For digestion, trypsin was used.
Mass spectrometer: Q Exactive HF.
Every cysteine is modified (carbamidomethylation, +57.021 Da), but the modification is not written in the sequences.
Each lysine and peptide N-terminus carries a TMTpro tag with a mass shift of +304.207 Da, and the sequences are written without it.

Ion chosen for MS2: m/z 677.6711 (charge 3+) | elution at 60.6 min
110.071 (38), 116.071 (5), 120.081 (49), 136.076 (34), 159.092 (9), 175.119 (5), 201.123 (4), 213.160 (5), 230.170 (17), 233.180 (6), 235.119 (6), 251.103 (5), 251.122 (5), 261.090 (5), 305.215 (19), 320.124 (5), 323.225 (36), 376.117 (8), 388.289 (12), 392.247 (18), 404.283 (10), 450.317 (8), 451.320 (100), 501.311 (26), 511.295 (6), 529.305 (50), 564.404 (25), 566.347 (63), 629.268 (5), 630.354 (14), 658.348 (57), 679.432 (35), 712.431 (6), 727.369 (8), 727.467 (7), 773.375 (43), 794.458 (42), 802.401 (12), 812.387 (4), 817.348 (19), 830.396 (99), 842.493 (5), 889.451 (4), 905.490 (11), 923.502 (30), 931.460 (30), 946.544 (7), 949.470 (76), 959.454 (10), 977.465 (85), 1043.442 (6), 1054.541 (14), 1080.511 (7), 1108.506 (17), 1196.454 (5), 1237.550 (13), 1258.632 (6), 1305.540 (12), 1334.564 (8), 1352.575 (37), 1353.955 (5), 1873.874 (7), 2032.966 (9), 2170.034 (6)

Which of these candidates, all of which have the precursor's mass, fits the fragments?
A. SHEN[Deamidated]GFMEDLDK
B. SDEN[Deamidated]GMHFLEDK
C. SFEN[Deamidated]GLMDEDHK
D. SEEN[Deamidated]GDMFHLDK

The answer is A, SHEN[Deamidated]GFMEDLDK. b and y ions that find a matching peak: 16 for A, 3 for B, 2 for C and 5 for D.

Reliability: high
Marked peaks: {"y1": 451.320, "b5": 830.396, "b6": 977.465, "a6": 949.470, "y2": 566.347, "b3": 658.348, "b2": 529.305, "F immonium": 120.081, "b4": 773.375, "y4": 794.458, "H immonium": 110.071, "b9": 1352.575, "y3": 679.432, "y5": 923.502, "a2": 501.311, "intact tag": 305.215, "b1": 392.247, "b7": 1108.506, "y6": 1054.541, "a3": 630.354, "b8": 1237.550, "a5": 802.401, "y5-H2O": 905.490, "b6-H2O": 959.454, "b9-H2O": 1334.564, "int. MED": 376.117, "a7": 1080.511, "y8": 1258.632, "b2-H2O": 511.295, "int. ME": 261.090, "int. N[Deamidated]GF": 320.124, "b5-H2O": 812.387}